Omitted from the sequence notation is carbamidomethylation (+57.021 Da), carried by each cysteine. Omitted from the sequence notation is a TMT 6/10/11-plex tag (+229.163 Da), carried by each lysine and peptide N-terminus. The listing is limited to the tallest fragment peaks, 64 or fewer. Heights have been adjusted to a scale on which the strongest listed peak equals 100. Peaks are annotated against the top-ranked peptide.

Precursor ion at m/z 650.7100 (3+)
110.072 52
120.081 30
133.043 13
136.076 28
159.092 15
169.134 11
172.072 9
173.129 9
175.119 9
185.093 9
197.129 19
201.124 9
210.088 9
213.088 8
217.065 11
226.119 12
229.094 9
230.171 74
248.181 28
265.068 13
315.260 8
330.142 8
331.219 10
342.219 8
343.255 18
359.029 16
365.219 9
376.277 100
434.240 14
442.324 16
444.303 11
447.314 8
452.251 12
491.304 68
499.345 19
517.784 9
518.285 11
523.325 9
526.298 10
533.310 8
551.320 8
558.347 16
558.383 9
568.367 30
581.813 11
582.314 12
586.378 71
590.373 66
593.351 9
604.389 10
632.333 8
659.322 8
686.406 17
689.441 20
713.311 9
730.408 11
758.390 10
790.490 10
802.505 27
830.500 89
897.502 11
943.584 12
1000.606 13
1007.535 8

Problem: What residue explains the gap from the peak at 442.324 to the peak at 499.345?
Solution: The separation is 57.021, consistent with glycine (G) at residue mass 57.021.

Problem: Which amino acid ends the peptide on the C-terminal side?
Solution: It is lysine (K).

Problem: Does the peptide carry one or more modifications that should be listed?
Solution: Affirmative: deamidation on N13.

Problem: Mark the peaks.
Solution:
y1 +K	376.28
y2 +N(deam)	491.30
y3 +V	590.37
y4 +V	689.44
y5 +T	790.49
y7 +GC	1007.54
b1 +L	343.26
b2 +V	442.32
b3 +G	499.35
b4 +S	586.38
b6 +PF	830.50
b7 +I	943.58
b8 +G	1000.61
b4-H2O	568.37
a1	315.26
a4	558.38
a6	802.51
int TV-CO	173.13
int SP	185.09
int TV	201.12
Imm-F	120.08
Imm-C(cam)	133.04
intact tag	230.17

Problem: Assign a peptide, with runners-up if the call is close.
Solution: LVGSPFIGCTVVN(deam)K
Estimated probability: 0.99

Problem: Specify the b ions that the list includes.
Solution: b1, b2, b3, b4, b6, b7 and b8.

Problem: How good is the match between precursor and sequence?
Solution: The calculated value is m/z 650.7093, and the resulting error is +1.0 ppm.

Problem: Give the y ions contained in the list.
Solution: y1, y2, y3, y4, y5 and y7.